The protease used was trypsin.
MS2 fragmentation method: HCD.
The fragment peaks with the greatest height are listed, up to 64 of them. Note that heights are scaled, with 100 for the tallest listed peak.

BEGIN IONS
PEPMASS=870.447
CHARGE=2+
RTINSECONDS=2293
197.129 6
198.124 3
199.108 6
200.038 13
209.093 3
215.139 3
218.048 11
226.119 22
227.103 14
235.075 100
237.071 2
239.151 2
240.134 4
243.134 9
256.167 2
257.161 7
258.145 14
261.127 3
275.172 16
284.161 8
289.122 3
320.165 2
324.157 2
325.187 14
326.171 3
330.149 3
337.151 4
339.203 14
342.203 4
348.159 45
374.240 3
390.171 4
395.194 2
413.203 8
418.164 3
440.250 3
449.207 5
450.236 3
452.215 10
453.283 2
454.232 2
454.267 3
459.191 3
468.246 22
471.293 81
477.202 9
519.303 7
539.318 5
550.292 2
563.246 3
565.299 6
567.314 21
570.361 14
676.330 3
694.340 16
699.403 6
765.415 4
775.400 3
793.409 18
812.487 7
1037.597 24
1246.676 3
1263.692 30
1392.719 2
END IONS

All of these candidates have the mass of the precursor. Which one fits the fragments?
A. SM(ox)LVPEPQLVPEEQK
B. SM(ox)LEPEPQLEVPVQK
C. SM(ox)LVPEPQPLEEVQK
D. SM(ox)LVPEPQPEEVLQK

Answer B: SM(ox)LEPEPQLEVPVQK.

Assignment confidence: 0.99
Fragment matches: 275.172 is y2 +QK; 374.240 is y3 +V; 471.293 is y4 +P; 570.361 is y5 +V; 699.403 is y6 +E; 812.487 is y7 +L; 1037.597 is y9 +PQ; 519.303 is y9++; 1263.692 is y11 +PE; 235.075 is b2 +SM(ox); 348.159 is b3 +L; 477.202 is b4 +E; 257.161 is y2-H2O; 258.145 is y2-NH3; 453.283 is y4-H2O; 454.267 is y4-NH3; 1246.676 is y11-NH3; 284.161 is b3-CH4SO; 330.149 is b3-H2O; 413.203 is b4-CH4SO; 459.191 is b4-H2O; 320.165 is a3; 449.207 is a4; 197.129 is internal VP; 198.124 is internal PQ-CO; 199.108 is internal EP-CO; 209.093 is internal EP-H2O; 215.139 is internal LE-CO; 226.119 is internal PQ; 227.103 is internal EP; 243.134 is internal LE; 261.127 is internal M(ox)L; 324.157 is internal PEP; 325.187 is internal PVQ; 326.171 is internal EVP; 339.203 is internal PQL; 342.203 is internal LEV; 390.171 is internal M(ox)LE; 452.215 is internal PEPQ; 468.246 is internal EPQL; 565.299 is internal PEPQL; 567.314 is internal PQLEV; 694.340 is internal PEPQLE